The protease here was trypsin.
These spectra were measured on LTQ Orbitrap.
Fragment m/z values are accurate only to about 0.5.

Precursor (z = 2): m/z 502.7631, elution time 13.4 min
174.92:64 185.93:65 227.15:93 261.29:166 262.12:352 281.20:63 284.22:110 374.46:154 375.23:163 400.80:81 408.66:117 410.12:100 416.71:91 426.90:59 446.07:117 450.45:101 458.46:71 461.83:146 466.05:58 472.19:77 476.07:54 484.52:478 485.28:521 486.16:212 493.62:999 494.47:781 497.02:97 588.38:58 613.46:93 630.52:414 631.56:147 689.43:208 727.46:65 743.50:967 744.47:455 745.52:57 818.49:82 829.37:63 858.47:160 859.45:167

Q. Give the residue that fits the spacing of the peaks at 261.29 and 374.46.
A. A gap of 113.17 fits leucine or isoleucine (L/I), residue mass 113.08.

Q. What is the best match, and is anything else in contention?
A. TC(cam)IQQINK
Posterior probability: 0.99
Other candidates: nothing close

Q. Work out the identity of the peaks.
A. 493.62 p-H2O++, 743.50 y6, 485.28 b4-H2O, 630.52 y5, 262.12 b2, 486.16 b4-H2O iso1, 261.29 y2, 375.23 b3, 858.47 b7, 374.46 y3, 631.56 y5 iso1, 613.46 y5-NH3 or b5-H2O, 727.46 b6-NH3